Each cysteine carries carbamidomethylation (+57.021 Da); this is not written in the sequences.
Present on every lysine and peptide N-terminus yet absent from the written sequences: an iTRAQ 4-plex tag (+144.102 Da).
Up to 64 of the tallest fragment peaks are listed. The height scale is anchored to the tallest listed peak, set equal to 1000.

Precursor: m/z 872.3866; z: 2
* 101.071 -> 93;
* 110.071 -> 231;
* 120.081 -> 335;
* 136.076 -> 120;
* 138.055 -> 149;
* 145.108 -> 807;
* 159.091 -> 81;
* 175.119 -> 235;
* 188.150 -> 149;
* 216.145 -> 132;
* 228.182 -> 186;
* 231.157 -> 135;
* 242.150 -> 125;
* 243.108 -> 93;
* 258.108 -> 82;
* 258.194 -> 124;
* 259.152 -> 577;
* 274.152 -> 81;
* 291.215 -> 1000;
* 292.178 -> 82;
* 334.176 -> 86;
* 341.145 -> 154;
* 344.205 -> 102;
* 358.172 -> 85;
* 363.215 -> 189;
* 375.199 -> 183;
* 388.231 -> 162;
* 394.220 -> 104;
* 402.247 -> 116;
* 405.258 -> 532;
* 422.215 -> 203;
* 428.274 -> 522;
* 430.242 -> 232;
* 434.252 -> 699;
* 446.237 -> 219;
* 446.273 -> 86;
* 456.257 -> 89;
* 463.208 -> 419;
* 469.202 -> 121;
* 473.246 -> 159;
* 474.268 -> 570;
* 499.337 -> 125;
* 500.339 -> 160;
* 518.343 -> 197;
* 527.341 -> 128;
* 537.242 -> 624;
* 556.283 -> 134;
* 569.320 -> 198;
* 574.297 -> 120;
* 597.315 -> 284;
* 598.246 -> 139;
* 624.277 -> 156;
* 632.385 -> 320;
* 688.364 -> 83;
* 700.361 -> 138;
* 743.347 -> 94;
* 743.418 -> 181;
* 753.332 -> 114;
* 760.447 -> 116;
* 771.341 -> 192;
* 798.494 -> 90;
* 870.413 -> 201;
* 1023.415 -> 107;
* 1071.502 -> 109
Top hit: AQETFMQWDQCR, probable, 90%
Modifications: only the fixed ones; Molecular formula: C71[13C]3H110N21[15N]O23S2; Calculated monoisotopic mass: 1742.7627 Da; Intensity explained: 21%; Backbone bonds with an ion: 7 of 11; From protein: Monoacylglycerol lipase ABHD2 (Abhd2, Q9QXM0); Residues: 242-253; Protein's organism: Mus musculus; Residues the ladder does not order: M6-D9, Q10-C11
Assignments:
- immonium Q, 101.071
- immonium F, 120.081
- intact tag, 145.108
- immonium W, 159.091
- y1, 175.119
- a1, 188.150
- b1, 216.145
- b2, 344.205
- y3, 463.208
- b3, 473.246
- b4-H2O, 556.283
- b4, 574.297
- y7, 1023.415

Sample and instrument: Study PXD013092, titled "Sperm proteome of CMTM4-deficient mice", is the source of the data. Sample: Mus musculus. The sample: material: sperm; itraq mix: Cmtm4 knockout and wild type. The peptides result from digestion with trypsin. Spectra from Q Exactive.